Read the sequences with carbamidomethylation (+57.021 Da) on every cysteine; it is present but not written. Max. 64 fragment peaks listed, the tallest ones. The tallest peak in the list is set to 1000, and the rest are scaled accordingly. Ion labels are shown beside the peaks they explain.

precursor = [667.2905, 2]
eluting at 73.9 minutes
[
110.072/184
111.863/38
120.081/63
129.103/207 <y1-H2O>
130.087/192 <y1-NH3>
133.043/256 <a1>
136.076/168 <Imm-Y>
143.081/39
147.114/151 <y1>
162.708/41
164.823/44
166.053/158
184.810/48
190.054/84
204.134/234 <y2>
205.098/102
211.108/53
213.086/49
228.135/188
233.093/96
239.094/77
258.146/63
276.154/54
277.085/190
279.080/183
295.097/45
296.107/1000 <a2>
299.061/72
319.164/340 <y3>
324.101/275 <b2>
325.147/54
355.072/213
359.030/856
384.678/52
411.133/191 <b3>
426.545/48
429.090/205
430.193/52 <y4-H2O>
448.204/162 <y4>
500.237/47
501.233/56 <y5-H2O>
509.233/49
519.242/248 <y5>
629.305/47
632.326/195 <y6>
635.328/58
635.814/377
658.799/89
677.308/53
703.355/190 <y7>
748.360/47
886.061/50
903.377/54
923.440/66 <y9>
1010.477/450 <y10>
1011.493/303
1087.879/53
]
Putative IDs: {"CYSGYALAEDGK": "99%"}
Elemental formula: C57H84N14O21S
Calculated monoisotopic mass: 1332.5656 Da
Precursor mass error: +0.6 ppm
Explained intensity: 49%
Cleavages seen: 9 of 11
From protein: Matrilin-2 (MATN2, O00339)
Residues: 305-316
Species: Homo sapiens
Neutral mass: 1332.566 Da

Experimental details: Derived from Homo sapiens. Fragmentation by HCD.